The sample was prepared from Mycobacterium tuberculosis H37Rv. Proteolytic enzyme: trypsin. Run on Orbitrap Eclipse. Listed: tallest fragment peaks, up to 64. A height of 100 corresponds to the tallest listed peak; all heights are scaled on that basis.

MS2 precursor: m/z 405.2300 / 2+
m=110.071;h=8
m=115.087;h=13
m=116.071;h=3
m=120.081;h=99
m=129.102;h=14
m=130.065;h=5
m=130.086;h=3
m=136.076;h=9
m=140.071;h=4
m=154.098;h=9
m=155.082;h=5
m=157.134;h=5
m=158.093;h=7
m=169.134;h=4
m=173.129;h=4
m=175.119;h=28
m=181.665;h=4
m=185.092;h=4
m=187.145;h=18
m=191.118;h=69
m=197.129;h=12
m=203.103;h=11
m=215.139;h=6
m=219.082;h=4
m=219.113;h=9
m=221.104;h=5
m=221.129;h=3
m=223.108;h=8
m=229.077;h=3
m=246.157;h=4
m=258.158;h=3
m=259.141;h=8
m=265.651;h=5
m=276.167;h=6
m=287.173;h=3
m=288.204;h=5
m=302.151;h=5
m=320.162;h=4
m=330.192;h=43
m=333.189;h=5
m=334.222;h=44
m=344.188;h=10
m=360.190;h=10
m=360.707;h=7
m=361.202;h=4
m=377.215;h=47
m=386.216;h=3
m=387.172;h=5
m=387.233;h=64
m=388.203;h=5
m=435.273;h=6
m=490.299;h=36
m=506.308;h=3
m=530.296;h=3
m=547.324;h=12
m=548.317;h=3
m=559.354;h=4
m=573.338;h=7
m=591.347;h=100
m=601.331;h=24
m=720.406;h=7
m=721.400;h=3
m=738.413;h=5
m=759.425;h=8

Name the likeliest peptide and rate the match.
AFTITTR
Confidence: 99%

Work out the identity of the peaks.
y1 = 175.119 | y2 = 276.167 | y3 = 377.215 | y4 = 490.299 | y5 = 591.347 | y6 = 738.413 | b2 = 219.113 | b3 = 320.162 | y1-NH3 = 158.093 | y2-H2O = 258.158 | y2-NH3 = 259.141 | y3-NH3 = 360.190 | y5-H2O = 573.338 | y5-H2O^2+ = 287.173 | y6-H2O = 720.406 | y6-H2O^2+ = 360.707 | y6-NH3^2+ = 361.202 | b3-H2O = 302.151 | a2 = 191.118 | internal TT-H2O = 185.092 | internal TI-CO = 187.145 | internal TI-H2O = 197.129 | internal TT = 203.103 | internal TI = 215.139 | imm(F) = 120.081

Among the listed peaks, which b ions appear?
b2 and b3.

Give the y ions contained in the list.
y1, y2, y3, y4, y5 and y6.